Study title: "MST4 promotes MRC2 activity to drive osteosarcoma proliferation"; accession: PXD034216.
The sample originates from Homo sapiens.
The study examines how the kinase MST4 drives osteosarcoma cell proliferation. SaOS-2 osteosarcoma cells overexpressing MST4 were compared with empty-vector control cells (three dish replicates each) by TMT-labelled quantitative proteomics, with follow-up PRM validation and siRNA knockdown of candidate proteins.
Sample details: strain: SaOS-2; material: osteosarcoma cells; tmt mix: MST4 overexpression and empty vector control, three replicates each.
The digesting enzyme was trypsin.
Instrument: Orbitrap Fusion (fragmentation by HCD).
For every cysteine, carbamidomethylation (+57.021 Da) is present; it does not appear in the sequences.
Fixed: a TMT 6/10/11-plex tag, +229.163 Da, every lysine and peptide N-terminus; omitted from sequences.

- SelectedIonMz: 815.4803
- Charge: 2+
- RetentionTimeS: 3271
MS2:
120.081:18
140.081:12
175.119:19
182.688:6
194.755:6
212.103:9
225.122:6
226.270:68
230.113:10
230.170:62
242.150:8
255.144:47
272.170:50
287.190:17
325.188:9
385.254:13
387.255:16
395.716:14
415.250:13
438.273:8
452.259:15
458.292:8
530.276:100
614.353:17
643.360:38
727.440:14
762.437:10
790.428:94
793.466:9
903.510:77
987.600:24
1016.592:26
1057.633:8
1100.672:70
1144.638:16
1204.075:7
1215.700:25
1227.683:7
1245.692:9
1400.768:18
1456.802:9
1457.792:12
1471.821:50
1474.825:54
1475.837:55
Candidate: GQDIFIIQTIPR, 99%
Error: +0.5 ppm | Matched intensity: 68% | Cleavages seen: 11 of 11 | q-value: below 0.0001 | Order not fixed by the main ion series: none
What each peak is: 175.119 = y1; 272.170 = y2; 385.254 = y3; 614.353 = y5; 727.440 = y6; 987.600 = y8; 1100.672 = y9; 1215.700 = y10; 287.190 = b1; 415.250 = b2; 530.276 = b3; 643.360 = b4; 790.428 = b5; 903.510 = b6; 1016.592 = b7; 1144.638 = b8; 1245.692 = b9; 255.144 = y2-17; 1227.683 = b9-18; 387.255 = a2; 212.103 = int(QT-18); 230.113 = int(QT); 242.150 = int(IQ); 120.081 = imm(F); 230.170 = cleaved tag